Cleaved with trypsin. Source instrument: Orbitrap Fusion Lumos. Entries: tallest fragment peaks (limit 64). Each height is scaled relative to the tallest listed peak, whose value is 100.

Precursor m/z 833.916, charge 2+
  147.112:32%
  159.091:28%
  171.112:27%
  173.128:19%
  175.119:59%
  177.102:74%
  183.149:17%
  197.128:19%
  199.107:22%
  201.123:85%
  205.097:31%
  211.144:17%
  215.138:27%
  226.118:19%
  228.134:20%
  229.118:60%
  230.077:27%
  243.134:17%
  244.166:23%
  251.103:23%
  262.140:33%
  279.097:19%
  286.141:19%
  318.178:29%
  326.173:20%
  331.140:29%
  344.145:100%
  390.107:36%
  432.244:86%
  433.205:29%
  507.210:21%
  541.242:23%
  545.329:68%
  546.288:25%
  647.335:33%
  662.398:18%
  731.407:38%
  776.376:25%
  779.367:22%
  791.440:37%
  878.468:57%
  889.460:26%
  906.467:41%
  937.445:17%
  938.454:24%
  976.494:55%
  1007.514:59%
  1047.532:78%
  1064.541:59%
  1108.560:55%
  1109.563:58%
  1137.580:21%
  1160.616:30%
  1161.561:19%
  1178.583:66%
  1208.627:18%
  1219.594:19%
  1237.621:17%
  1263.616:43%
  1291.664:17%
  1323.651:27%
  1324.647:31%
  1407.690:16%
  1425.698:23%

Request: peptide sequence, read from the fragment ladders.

Since the precursor at m/z 833.916 has charge 2+, its neutral mass is 1665.817 Da.

y ions, from the C-terminus, starting at water plus a proton (19.018):
y1 147.112: +128.094 = K
y2 262.140: +115.028 = D
y4 432.244: +170.104 = a gap that could be A + V, or G + L/I
y5 545.329: +113.085 = L/I
y6 731.407: +186.078 = W
y7 878.468: +147.061 = F
y8 1007.514: +129.046 = E
y9 1064.541: +57.027 = G
y10 1178.583: +114.042 = N
y11 1291.664: +113.081 = L/I
From: last y ion; to: whole peptide (MH+); difference: 375.16 = a gap, not read here

Partial sequence: [375.16 Da]LNGEFWL[170.104 Da]DK. L stands for leucine or isoleucine, which have the same mass.

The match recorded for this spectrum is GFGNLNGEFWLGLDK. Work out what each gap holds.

The gap of 375.16 is GFGN, calculated 375.154.
The gap of 170.104 is GL, calculated 170.106.
Whole peptide: calculated 1665.815 Da, measured 1665.817.

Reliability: confident, 99%
Annotated peaks: y1 at 147.11; y2 at 262.14; y4 at 432.24; y5 at 545.33; y6 at 731.41; y7 at 878.47; y8 at 1007.51; y9 at 1064.54; y10 at 1178.58; y11 at 1291.66; b2 at 205.10; y10-NH3 at 1161.56; a2 at 177.10; int(GLD) at 286.14; Imm-W at 159.09